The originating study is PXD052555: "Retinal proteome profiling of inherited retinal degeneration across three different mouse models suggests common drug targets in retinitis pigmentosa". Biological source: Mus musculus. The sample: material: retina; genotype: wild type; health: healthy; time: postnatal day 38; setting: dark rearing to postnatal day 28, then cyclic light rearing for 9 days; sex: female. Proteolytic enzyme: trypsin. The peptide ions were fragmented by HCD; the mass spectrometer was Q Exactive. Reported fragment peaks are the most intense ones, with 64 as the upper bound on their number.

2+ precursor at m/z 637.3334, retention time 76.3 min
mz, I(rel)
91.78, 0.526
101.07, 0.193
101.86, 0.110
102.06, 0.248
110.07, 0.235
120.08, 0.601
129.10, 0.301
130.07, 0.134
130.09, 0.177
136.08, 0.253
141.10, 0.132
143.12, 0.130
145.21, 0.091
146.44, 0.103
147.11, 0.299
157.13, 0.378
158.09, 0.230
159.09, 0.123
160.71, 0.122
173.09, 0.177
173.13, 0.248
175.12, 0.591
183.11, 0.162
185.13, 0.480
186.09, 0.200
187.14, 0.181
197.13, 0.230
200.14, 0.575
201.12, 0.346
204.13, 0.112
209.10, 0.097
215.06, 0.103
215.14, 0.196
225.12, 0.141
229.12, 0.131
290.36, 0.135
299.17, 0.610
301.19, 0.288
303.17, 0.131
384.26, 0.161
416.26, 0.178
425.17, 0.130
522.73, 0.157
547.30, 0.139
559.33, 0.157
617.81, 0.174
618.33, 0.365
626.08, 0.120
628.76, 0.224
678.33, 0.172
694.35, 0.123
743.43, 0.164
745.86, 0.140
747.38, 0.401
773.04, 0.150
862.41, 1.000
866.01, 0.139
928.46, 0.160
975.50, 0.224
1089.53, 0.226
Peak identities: 175.12 y1 +R; 303.17 y2 +Q; 416.26 y3 +L; 547.30 y4 +M; 618.33 y5 +A; 747.38 y6 +E; 862.41 y7 +D; 975.50 y8 +I; 1089.53 y9 +N; 185.13 b2 +LA; 299.17 b3 +N; 158.09 y1-17; 157.13 a2; 101.07 imm. Q; 102.06 imm. E
Sequence: LANIDEAMLQR
Reliability: very strong
Competing matches: none
Modifications: none | Elemental formula: C53H92N16O18S | Calculated monoisotopic mass: 1272.6496 Da | Mass error: +2.1 ppm | Intensity explained: 38% | Bond coverage: 9 of 10 | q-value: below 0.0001 | Protein's organism: Mus musculus | Residues whose order the peaks leave open: L1-A2